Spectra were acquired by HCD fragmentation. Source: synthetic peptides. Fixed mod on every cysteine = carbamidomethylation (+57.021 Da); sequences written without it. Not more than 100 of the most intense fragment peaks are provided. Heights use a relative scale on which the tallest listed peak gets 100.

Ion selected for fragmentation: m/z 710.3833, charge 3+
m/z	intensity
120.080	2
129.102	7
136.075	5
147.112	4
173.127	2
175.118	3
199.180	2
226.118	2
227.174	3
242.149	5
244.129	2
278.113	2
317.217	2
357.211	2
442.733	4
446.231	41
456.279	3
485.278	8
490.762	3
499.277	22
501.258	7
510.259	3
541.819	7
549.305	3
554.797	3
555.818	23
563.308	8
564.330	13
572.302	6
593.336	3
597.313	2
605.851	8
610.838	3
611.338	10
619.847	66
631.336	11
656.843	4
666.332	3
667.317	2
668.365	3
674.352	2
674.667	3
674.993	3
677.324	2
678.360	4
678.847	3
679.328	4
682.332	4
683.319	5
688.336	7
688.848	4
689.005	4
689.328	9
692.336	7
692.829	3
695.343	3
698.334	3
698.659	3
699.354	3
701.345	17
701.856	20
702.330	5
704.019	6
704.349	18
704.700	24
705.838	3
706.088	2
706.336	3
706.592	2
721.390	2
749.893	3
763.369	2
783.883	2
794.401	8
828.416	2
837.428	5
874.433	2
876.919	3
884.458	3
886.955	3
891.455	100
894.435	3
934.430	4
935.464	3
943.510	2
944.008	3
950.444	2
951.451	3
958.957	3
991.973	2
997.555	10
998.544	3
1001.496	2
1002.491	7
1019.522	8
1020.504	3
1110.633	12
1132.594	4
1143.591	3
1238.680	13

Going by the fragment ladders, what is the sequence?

Neutral mass 2128.128 Da (precursor m/z 710.3833, 3+).

y series from the C-terminal end, starting value H2O + H+ (19.018):
y1 147.112: +128.094 = K
y3 317.217: +170.105 = a gap that fits A + V, or G + L/I (order open)
y? 631.336: +314.119 = a gap that fits Q + W (order open)
y? 794.401: +163.065 = Y
y? 891.455: +97.054 = P
y? 1019.522: +128.067 = Q
y? 1132.594: +113.072 = L/I
What remains between the final y ion and the whole peptide (MH+)? 996.54 = an unread stretch

From the N-terminus, the b series, with one proton (1.007) as its origin:
b2 244.129: +243.122 = a gap that fits D + K, or R + S (order open)
b3 357.211: +113.082 = L/I
b4 456.279: +99.068 = V
b5 593.336: +137.057 = H
b6 721.390: +128.054 = Q
b7 884.458: +163.068 = Y
b8 997.555: +113.097 = L/I
b9 1110.633: +113.078 = L/I
b10 1238.680: +128.047 = Q

Sequence with mass gaps: (243.122 Da)LVHQYLLQPY(314.119 Da)(170.105 Da)K. Mass does not tell L from I, so L stands for either.

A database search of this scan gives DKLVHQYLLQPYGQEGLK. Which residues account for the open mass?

- DK: calculated 243.122, observed 243.122
- GQE: calculated 314.123, observed 314.119
- GL: calculated 170.106, observed 170.105
Whole peptide: calculated 2128.132 Da, measured 2128.128.

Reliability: firm
What each peak is:
- y1, 147.11
- y3, 317.22
- y6, 631.34
- y7, 794.40
- y8, 891.46
- y8^2+, 446.23
- y9, 1019.52
- y9^2+, 510.26
- y10, 1132.59
- y14^2+, 837.43
- y15^2+, 886.96
- y16^2+, 943.51
- b2, 244.13
- b3, 357.21
- b4, 456.28
- b5, 593.34
- b6, 721.39
- b7, 884.46
- b7^2+, 442.73
- b8, 997.56
- b8^2+, 499.28
- b9, 1110.63
- b9^2+, 555.82
- b10, 1238.68
- b10^2+, 619.85
- b11^2+, 668.37
- b12^2+, 749.89
- b16^2+, 935.46
- y1-18, 129.10
- y8-17, 874.43
- y9-18, 1001.50
- y9-17, 1002.49
- y9-18^2+, 501.26
- y14-18^2+, 828.42
- y17-18^2+, 998.54
- b2-18, 226.12
- b8-17^2+, 490.76
- b10-18^2+, 610.84
- b10-17^2+, 611.34
- precursor-17^3+, 704.70
- internal LL-28, 199.18
- internal LL, 227.17
- internal LQ, 242.15
- immonium Y, 136.08
- y16^2+ iso1, 944.01